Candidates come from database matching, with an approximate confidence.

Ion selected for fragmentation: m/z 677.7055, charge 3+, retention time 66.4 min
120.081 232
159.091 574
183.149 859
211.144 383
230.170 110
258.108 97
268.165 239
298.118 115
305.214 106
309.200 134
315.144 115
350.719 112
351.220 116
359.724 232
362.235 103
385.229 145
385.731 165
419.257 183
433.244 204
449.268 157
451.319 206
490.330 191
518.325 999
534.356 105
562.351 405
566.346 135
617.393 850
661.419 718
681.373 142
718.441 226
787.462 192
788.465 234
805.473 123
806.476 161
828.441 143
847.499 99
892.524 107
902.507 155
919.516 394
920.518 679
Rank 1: [TMTpro]-GSIVWQEVFDDK[TMTpro]
P(correct): 99%
PTMs: a TMTpro tag on the N-terminus and a TMTpro tag on K12
Theoretical neutral mass: 2030.0970 Da
Mass error: -1.1 ppm
Explained intensity: 29%
Bonds covered: 9 of 11
From protein: Beta-hexosaminidase subunit beta (HEXB, P07686)
Organism: Homo sapiens
Measured neutral mass: 2030.095 Da
Order not shown by the fragments: Q6-V8
Explained peaks: imm F = 120.081; imm W = 159.091; cleaved tag = 305.214; b1 = 362.235; b2 = 449.268; y1 = 451.319; a3 = 534.356; b3 = 562.351; y2 = 566.346; b4 = 661.419; y3 = 681.373; y4 = 828.441; b5 = 847.499

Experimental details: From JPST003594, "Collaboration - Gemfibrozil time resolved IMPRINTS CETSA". The sample originates from Homo sapiens. Time-resolved IMPRINTS-CETSA (thermal shift proteomics) study of PC3 prostate cancer cells treated with 1 mM gemfibrozil, to find proteins whose thermal stability changes over time after treatment. DMSO control and four treatment times (30 min, 2 h, 6 h, 12 h) in three biological replicates were TMT16-multiplexed per heating temperature and fractionated before LC-MS. Experimental condition: strain: PC3; fraction: 12. Digestion enzyme: trypsin. Peptides were fragmented with HCD and the spectra were recorded on Q Exactive.